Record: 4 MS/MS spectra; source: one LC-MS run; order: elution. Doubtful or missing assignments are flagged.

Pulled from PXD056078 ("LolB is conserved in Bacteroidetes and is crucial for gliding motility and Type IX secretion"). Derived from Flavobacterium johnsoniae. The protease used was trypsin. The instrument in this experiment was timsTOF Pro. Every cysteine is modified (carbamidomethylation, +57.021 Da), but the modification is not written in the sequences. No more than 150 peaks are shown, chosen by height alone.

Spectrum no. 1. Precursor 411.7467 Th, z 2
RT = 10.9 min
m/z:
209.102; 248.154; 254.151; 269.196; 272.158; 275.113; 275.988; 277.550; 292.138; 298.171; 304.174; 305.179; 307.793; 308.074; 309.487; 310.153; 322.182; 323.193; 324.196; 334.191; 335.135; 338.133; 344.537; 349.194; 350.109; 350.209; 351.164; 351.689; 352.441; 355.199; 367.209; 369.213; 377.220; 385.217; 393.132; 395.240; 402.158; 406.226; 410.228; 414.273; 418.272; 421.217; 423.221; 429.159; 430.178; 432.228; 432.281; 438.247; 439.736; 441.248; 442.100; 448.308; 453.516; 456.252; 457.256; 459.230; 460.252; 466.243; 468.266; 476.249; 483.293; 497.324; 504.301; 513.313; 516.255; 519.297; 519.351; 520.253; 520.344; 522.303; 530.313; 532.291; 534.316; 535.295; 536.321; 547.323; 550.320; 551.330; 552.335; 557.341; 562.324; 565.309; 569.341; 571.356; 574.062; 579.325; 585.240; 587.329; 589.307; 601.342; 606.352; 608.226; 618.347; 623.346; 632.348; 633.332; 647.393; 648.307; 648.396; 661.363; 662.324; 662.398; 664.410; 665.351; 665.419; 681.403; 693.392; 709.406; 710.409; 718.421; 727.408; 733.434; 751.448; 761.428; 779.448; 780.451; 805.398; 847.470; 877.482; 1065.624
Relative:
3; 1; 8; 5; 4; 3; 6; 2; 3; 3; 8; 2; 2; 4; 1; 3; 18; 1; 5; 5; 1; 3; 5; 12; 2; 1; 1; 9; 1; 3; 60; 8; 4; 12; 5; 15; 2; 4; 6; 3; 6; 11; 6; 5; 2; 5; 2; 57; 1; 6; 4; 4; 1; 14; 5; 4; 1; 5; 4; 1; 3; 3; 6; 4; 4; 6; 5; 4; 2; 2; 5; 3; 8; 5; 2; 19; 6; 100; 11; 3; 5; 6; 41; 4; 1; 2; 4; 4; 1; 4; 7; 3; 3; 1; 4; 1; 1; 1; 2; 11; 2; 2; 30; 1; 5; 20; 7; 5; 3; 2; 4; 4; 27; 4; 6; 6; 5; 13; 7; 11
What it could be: no confident match
Measured neutral mass: 821.479 Da

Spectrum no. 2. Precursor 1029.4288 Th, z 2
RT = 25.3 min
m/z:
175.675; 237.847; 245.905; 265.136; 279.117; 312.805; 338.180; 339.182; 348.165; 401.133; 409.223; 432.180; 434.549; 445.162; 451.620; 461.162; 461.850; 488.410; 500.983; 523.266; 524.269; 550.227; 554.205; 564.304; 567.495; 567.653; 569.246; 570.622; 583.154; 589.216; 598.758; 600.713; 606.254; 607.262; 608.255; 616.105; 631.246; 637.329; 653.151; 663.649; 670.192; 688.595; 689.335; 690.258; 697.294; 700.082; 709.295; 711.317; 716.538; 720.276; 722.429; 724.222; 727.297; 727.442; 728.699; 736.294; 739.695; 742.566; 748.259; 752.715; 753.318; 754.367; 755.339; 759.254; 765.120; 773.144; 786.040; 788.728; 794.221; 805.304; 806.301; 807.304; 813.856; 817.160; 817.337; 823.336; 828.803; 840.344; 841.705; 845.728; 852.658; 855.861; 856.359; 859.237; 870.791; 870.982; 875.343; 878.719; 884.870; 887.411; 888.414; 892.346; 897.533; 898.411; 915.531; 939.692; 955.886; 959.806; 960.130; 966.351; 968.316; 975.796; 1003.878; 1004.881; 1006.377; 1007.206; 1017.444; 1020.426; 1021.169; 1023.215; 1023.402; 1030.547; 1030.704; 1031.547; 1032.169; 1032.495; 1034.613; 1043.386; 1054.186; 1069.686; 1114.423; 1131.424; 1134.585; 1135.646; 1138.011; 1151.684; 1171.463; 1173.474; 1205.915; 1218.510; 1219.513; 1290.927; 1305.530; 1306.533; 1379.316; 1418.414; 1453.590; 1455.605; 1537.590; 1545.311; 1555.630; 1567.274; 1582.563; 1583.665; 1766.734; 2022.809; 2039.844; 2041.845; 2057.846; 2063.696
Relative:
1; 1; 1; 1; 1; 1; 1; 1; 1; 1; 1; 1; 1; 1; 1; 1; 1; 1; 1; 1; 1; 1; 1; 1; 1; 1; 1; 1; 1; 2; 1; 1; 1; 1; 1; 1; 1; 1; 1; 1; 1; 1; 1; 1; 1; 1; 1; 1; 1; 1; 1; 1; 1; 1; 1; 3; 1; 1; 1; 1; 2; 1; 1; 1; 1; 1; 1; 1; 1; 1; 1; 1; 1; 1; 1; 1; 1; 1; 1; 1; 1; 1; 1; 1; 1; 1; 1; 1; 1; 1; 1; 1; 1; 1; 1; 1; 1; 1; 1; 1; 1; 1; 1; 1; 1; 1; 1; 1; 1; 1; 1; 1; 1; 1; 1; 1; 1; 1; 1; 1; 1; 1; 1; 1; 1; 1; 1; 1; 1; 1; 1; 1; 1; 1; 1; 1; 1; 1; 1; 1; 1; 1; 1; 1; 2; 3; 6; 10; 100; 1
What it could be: {"QYGQEFSSDESYNNAYR": 0.90}
Explained intensity: 62% | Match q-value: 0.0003 | From protein: 2TM domain-containing protein (SAMN05444388_102483, A0A1M5JE43) | Measured neutral mass: 2056.843 Da | Order taken from the database: Q1-Y2, G3-E5, S8-E10, S11-N13, Y16-R17
Peaks accounted for:
ion	m/z
y(2)	338.180
y(2) 13C	339.182
y(3)	409.223
y(4)	523.266
y(4) 13C	524.269
b(5)-NH3	589.216
b(5)	606.254
b(5) 13C	607.262
b(6)-NH3	736.294
b(6)	753.318
b(7)-NH3	823.336
b(7)	840.344
y(15)-NH3^2	875.343
y(7)	887.411
y(7) 13C	888.414
precursor-H2O^2	1020.426
b(10)	1171.463
y(10)	1218.510
y(10) 13C	1219.513
y(11)	1305.530
y(11) 13C	1306.533
y(15)	1766.734
precursor	2057.846

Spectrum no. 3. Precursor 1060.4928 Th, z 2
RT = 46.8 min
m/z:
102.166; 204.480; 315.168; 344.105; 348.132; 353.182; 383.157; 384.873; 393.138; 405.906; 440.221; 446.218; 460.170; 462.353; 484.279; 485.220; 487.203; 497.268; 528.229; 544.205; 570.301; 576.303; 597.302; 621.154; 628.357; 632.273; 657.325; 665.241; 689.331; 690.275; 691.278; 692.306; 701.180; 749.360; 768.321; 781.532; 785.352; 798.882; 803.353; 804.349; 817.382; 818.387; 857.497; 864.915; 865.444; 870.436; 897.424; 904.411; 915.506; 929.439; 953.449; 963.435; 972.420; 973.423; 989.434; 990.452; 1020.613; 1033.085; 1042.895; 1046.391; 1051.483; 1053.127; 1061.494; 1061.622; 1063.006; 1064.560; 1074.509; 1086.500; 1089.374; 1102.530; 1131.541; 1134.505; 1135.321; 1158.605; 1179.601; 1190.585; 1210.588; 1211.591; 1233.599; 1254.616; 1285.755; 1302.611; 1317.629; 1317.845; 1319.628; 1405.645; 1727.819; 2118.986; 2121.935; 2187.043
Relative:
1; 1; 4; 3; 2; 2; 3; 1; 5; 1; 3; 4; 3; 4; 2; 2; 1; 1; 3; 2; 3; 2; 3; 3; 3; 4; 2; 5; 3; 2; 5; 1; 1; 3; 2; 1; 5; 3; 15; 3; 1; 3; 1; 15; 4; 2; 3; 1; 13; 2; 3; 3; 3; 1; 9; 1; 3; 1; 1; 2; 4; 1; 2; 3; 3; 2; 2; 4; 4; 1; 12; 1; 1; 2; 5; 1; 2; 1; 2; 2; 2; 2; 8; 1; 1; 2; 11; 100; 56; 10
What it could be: {"NN[+0.9840]YPAELWGGISAQCPVDK": 0.70, "N[+0.9840]NYPAELWGGISAQCPVDK": 0.15}
From protein: DUF1349 domain-containing protein (BKM63_02180, A0A1J7CWR2) | Measured neutral mass: 2118.971 Da
Peaks accounted for for the first candidate:
ion	m/z
b(3)	393.138
b(5)-NH3	544.205
b(6)	690.275
b(7)-H2O	785.352
b(7)	803.353
b(7) 13C	804.349
y(7)	817.382
y(8)	904.411
b(8)-NH3	972.420
b(8)-NH3 13C	973.423
b(8)	989.434
precursor-H2O^2	1051.483
y(10)	1074.509
y(11)	1131.541
y(12)	1317.629
y(16)	1727.819

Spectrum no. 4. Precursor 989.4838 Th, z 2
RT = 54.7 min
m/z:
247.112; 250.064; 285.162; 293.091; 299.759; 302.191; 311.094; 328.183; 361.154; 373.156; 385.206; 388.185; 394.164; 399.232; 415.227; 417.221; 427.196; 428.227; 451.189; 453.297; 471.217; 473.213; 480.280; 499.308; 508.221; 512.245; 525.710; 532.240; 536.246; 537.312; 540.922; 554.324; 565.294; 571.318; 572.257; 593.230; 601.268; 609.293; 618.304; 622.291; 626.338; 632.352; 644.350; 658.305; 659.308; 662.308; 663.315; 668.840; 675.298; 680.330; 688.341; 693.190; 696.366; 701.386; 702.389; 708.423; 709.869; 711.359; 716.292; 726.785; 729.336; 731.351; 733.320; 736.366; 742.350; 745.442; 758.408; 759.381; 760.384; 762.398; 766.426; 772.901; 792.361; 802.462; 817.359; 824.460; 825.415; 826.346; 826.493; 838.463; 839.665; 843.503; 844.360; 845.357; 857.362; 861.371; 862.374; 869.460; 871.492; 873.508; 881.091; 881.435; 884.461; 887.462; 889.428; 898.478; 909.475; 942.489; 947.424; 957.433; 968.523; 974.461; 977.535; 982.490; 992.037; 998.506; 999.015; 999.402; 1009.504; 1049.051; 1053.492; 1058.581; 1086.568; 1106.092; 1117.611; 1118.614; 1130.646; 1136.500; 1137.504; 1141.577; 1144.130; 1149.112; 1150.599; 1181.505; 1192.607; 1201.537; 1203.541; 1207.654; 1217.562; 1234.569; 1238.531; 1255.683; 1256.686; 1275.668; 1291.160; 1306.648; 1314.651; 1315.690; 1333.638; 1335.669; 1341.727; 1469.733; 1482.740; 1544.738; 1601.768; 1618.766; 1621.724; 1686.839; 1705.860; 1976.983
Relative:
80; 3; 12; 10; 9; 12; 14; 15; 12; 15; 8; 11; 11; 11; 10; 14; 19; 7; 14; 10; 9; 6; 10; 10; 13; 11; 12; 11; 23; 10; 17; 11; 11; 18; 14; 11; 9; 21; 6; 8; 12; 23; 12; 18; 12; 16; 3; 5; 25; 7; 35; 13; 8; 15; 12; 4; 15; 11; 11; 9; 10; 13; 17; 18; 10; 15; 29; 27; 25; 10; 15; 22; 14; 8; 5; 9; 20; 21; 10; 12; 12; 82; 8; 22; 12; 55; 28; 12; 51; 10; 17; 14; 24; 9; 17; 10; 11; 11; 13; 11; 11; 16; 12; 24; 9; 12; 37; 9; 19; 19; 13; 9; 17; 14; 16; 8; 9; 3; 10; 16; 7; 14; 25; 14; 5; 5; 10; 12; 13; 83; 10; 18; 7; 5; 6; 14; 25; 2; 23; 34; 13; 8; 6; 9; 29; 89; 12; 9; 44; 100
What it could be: {"GNSSVSNSQPLYVIDGIPM": 0.85}
Explained intensity: 24% | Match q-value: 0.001 | From protein: TonB-linked outer membrane protein, SusC/RagA family (SAMN05444388_10228, A0A1M5IBV6) | Measured neutral mass: 1976.953 Da | Order taken from the database: G1-S6, N7-S8, P10-Y12, I14-D15, P18-M19
Peaks accounted for:
ion	m/z
y(2)	247.112
internal NSSV	388.185
y(4)	417.221
b(5)-H2O	427.196
b(6)	532.240
internal PLYVID	701.386
internal PLYVID 13C	702.389
b(8)-NH3	716.292
b(8)	733.320
b(9)-NH3	844.360
b(9)	861.371
b(9) 13C	862.374
b(11)-H2O	1053.492
y(10)	1117.611
y(10) 13C	1118.614
b(12)-NH3	1217.562
b(12)	1234.569
y(12)-H2O	1314.651
y(12)-NH3	1315.690
b(13)	1333.638
b(15)-NH3	1544.738
b(16)-NH3	1601.768
b(16)	1618.766